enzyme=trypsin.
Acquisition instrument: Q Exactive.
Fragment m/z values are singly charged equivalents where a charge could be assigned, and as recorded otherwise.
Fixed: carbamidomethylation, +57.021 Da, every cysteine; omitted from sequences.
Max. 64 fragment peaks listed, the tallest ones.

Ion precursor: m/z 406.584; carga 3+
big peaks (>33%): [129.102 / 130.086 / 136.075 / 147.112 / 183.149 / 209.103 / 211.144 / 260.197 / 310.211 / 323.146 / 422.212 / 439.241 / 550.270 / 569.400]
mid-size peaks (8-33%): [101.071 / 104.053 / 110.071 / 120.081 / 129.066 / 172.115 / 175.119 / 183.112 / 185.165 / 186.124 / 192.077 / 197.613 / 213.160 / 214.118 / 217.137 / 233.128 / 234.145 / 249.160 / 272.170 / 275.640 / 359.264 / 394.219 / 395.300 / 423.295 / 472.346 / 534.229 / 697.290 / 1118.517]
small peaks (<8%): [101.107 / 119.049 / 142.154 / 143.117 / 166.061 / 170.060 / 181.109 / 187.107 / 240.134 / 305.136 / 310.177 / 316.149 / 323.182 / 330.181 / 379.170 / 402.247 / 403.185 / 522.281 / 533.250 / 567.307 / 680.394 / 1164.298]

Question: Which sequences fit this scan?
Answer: AHNVQVPIVIK
Posterior probability: 0.99

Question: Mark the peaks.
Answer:
ion	m/z
immonium Q	101.071
immonium K	101.107
immonium H	110.071
y(1)-H2O	129.102
y(1)-NH3	130.086
y(1)	147.112
a(2)	181.109
b(2)	209.103
y(2)	260.197
b(5)²⁺	275.640
b(3)-H2O	305.136
VPI internal	310.211
b(3)	323.146
y(3)	359.264
a(4)	394.219
b(4)	422.212
PIVI internal	423.295
y(4)	472.346
b(5)-NH3	533.250
b(5)	550.270
y(5)	569.400

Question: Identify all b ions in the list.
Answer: b2, b3, b4 and b5.